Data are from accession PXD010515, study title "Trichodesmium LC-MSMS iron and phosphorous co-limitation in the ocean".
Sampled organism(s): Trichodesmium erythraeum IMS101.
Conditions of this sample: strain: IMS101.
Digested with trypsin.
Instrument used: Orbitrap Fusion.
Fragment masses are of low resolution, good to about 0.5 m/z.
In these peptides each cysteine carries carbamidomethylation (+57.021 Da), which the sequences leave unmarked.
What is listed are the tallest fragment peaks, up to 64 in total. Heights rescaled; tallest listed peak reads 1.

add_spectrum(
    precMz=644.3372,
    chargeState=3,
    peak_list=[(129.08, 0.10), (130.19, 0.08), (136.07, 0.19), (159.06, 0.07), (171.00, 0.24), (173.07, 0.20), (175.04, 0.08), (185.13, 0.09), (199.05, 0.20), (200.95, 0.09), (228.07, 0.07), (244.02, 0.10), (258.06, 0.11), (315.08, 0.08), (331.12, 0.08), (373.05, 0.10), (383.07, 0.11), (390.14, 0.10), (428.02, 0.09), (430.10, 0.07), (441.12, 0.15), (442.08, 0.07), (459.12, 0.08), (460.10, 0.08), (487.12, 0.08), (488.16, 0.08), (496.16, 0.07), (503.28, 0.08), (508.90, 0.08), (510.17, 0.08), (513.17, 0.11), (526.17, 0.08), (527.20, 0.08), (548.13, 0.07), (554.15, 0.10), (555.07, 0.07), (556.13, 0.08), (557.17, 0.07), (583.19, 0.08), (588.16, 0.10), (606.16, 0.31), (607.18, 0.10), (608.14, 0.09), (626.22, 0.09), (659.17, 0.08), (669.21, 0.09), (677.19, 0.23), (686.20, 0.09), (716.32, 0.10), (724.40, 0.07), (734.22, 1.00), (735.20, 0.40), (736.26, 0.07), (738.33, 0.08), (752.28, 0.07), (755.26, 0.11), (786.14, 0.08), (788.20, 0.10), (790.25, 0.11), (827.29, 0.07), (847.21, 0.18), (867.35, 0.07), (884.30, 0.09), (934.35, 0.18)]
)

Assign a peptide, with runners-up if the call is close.
VVLNSIEELSIGATDNEK
Confidence: very strong, 99%

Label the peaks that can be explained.
390.14: y3, 606.16: y5, 677.19: y6, 734.22: y7, 847.21: y8, 934.35: y9, 199.05: b2, 513.17: b5, 626.22: b6, 755.26: b7, 129.08: y1-H2O, 258.06: y2-H2O, 373.05: y3-NH3, 487.12: y4-H2O, 588.16: y5-H2O, 659.17: y6-H2O, 496.16: b5-NH3, 738.33: b7-NH3, 171.00: a2, 607.18: y5 iso1, 735.20: y7 iso1

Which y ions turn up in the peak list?
y3, y5, y6, y7, y8 and y9.

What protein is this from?
HAD superfamily (Subfamily IA) hydrolase, TIGR01548 (Tery_3452, Q10YY0), residues 244 to 261.

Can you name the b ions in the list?
b2, b5, b6 and b7.

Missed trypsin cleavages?
No, none.